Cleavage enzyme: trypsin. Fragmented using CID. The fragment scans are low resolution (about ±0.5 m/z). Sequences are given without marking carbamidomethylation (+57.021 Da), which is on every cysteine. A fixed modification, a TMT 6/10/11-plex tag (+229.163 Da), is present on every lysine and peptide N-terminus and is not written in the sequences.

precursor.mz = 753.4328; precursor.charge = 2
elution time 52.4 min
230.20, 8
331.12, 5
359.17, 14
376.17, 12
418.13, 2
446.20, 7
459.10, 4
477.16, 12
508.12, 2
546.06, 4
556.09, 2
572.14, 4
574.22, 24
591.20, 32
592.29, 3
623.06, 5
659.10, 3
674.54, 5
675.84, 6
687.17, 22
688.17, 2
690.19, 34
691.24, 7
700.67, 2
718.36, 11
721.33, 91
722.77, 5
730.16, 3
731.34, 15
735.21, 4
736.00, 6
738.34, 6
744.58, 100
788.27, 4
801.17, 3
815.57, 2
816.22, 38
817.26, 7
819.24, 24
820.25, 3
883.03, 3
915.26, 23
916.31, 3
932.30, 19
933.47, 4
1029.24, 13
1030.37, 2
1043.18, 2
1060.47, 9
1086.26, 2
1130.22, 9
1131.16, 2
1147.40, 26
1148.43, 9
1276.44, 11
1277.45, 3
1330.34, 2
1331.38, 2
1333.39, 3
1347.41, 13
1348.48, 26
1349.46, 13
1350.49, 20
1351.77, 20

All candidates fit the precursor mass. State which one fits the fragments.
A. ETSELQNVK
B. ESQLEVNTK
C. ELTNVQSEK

B.

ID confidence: 0.99
Interpreted peaks: 331.12 a1, 359.17 b1 or y1-17, 376.17 y1, 418.13 a2, 459.10 y2-18, 477.16 y2, 546.06 a3, 556.09 b3-18, 591.20 y3, 592.29 y3 M+1, 659.10 a4, 687.17 b4, 688.17 b4 M+1, 690.19 y4, 691.24 y4 M+1, 744.58 precursor-18(2+), 788.27 a5, 801.17 y5-18, 816.22 b5, 817.26 b5 M+1, 819.24 y5, 820.25 y5 M+1, 915.26 b6, 916.31 b6 M+1, 932.30 y6, 933.47 y6 M+1, 1029.24 b7, 1030.37 b7 M+1, 1060.47 y7, 1147.40 y8, 1148.43 y8 M+1